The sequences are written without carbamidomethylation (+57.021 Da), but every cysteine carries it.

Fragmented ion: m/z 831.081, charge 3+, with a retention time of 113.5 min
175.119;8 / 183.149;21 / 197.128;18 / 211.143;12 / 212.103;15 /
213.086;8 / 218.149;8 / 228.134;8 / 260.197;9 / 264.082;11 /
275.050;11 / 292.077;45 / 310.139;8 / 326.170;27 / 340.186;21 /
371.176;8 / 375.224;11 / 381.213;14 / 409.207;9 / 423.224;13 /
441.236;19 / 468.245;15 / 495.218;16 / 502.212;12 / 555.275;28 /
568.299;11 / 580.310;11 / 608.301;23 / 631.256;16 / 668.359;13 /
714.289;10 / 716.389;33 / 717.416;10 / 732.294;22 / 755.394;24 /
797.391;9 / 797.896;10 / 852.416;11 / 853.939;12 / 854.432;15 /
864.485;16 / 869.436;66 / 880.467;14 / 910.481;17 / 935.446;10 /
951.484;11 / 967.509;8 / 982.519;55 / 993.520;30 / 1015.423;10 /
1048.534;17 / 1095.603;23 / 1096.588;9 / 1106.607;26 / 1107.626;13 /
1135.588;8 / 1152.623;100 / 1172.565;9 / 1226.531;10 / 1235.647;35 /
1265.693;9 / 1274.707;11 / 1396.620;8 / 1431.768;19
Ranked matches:
  MCPIETPEGPNIGLINSLSSYAK, 0.99
Theoretical neutral mass: 2490.2134 Da
Matched intensity: 59%
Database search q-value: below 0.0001
From protein: DNA-directed RNA polymerase subunit beta (rpoB, A0ABM5M3Q1)
Location: 514-536
Measured neutral mass: 2490.221 Da
Peaks accounted for: int PI-28 = 183.149, int PI = 211.143, int PN = 212.103, y2 = 218.149, int NI = 228.134, a2 = 264.082, b2 = 292.077, y6-17(2+) = 326.170, int PIE = 340.186, int CPI = 371.176, y3 = 381.213, int PIET = 441.236, y4 = 468.245, int PEGPN = 495.218, b4 = 502.212, y5 = 555.275, y11-17(2+) = 568.299, int PEGPNI = 608.301, b5 = 631.256, y6 = 668.359, b6-18 = 714.289, y7 = 755.394, y8-17 = 852.416, y8 = 869.436, y17(2+) = 880.467, y9 = 982.519, b9 = 1015.423, y10 = 1095.603, y11-17 = 1135.588, y11 = 1152.623, b13 = 1396.620
Another precursor seems to contribute: ETPVELEFTQIDKL [z=2] - y2 = 260.197, y3 = 375.224, y6 = 717.416, y7 = 864.485, y8 = 993.520, y9 = 1106.607, y10 = 1235.647, y12 = 1431.768

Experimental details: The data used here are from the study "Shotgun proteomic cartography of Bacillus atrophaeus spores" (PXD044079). The sample originates from Bacillus atrophaeus ATCC 9372. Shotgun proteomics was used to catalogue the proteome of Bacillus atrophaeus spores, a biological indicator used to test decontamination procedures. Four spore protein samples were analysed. The sample: strain: ATCC 9372; material: spores; extract: SDS-PAGE single band, trypsin digest. The protein sample was treated with trypsin for digestion. Instrument = Q Exactive HF.